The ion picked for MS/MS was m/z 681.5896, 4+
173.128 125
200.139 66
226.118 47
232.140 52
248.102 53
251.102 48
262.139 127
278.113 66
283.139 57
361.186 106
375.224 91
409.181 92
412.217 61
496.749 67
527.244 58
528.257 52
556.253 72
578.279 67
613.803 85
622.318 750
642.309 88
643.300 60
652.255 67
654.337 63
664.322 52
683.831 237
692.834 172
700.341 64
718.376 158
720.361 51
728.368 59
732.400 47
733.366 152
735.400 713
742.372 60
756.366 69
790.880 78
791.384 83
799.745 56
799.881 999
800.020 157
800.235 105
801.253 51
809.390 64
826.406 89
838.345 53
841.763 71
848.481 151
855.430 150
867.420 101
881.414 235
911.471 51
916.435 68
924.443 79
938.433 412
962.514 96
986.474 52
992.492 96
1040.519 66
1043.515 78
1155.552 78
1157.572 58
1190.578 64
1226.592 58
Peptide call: AEAHFSLVHYAGTVDYNIIGW[+3.9949]LDK
Reliability: 0.85
Mods: oxidation to kynurenine on W21 | Monoisotopic mass: 2722.3391 Da | Intensity explained: 75% | Bond coverage: 19 of 23 | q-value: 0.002 | From protein: Myosin-4 (Myh4, Q5SX39) | Organism: Mus musculus | Order not shown by the fragments: A1-E2, A3-H4, S6-L7, D23-K24
Ions assigned:
int GW[+3.9949] 248.102
y2 262.139
int YN 278.113
int IGW[+3.9949] 361.186
y3 375.224
b4 409.181
b9++ 496.749
a5 528.257
b5 556.253
b10++ 578.279
b11++ 613.803
y5 622.318
b12++ 642.309
b13-H2O++ 683.831
b13++ 692.834
y6-NH3 718.376
b20+++ 720.361
a7 728.368
b14-H2O++ 733.366
y6 735.400
b14++ 742.372
b7 756.366
b15-H2O++ 790.880
b15-H2O++ 13C 791.384
b15++ 799.881
y22+++ 841.763
y7 848.481
b8 855.430
b16++ 881.414
b17++ 938.433
y8 962.514
b18-NH3++ 986.474
b9 992.492
b10 1155.552
b11 1226.592

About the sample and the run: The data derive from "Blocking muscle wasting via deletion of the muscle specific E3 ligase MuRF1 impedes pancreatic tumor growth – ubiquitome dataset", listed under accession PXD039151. The sample under study is from Mus musculus. The study asks whether the muscle-specific E3 ubiquitin ligase MuRF1 is required for muscle wasting caused by pancreatic cancer. Wild-type and MuRF1 knockout mice received orthotopic KPC pancreatic tumor cells or saline (sham), and tibialis anterior muscles were collected over tumor progression. This dataset covers the ubiquitinome, measured on pooled muscle samples per group. Protein digestion was performed with trypsin. Tandem mass spectra were obtained on Orbitrap Fusion Lumos by means of HCD fragmentation.